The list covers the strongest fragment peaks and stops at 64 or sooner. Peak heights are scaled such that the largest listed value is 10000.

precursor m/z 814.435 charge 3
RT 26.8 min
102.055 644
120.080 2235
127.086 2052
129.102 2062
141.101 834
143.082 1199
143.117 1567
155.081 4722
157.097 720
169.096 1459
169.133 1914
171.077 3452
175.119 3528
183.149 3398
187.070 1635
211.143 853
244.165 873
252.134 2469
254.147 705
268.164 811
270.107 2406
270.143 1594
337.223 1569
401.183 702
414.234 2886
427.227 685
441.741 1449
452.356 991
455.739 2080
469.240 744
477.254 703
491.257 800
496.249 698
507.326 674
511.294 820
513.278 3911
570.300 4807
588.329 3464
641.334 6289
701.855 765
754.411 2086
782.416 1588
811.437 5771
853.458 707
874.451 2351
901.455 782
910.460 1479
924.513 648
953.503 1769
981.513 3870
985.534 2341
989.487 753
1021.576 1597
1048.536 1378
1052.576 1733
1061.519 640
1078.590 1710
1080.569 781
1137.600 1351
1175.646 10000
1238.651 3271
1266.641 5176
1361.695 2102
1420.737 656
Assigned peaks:
1175.646 → y13
641.334 → y7
811.437 → y9
1266.641 → b14
570.300 → y6
155.081 → int(PG)
513.278 → b5
981.513 → b11
175.119 → y1
588.329 → y13^2
171.077 → int(P(ox)G)
183.149 → int(PL-CO)
1238.651 → a14
252.134 → int(PGP)
1361.695 → y15
754.411 → y8
455.739 → b10^2
129.102 → int(GV-CO)
127.086 → int(PG-CO)
1052.576 → a12
1078.590 → y12
187.070 → b2
1021.576 → y11
270.143 → int(P(ox)GV)
782.416 → b8
910.460 → b10
1137.600 → b13
143.082 → int(P(ox)G-CO)
211.143 → int(PL)
511.294 → y11^2
268.164 → int(GPL)
491.257 → b11^2
1080.569 → b12
701.855 → b16-H2O^2
469.240 → int(P(ox)GVAGA)
157.097 → int(GV)
853.458 → b9
496.249 → b5-NH3
427.227 → b9^2
1420.737 → b16
924.513 → y10
102.055 → imm E
Call: GERGLP(ox)GVAGAVGEPGPLGIAGPP(ox)GAR
Est. probability: 65%

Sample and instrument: Source organism: Homo sapiens. Experimental condition: material: normal palmar fascia explant tissue; clinical group: normal (carpal tunnel surgery control). Proteins were digested with trypsin. The data come from Q Exactive.